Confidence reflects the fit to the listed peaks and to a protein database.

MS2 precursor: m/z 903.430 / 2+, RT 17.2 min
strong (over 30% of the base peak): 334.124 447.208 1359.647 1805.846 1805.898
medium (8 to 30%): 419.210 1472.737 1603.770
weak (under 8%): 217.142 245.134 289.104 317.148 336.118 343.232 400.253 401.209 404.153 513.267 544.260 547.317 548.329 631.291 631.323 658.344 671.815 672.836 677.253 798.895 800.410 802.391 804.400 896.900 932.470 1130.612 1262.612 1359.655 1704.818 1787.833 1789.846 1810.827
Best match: AMMIPSDQEQQFGPVK (prob. 0.99)
Bond coverage: 9 of 15
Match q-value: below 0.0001
From protein: NfeD-like C-terminal domain-containing protein (Amuc_1624, B2UM00)
Protein positions: 170-185
Order not fixed by the main ion series: A1-M2, D7-Q8, E9-Q11, P14-K16
Peak annotations: 1805.85 = prec | 334.12 = b3 | 447.21 = b4 | 1472.74 = y13 | 419.21 = a4 | 1603.77 = y14 | 544.26 = b5 | 1359.66 = y12 | 400.25 = y4 | 343.23 = y3 | 802.39 = y14++ | 631.29 = b6 | 932.47 = y8 | 671.82 = y12-NH3++ | 547.32 = y5

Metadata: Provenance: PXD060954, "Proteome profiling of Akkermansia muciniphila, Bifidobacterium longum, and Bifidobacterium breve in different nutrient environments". The analysed material came from Akkermansia muciniphila ATCC BAA-835. Sample details: strain: ATCC BAA-835; treatment: monoculture; medium: BHI base medium; material: cell pellet; time: 24 h. The proteins were cleaved with trypsin. Data acquired on timsTOF Pro.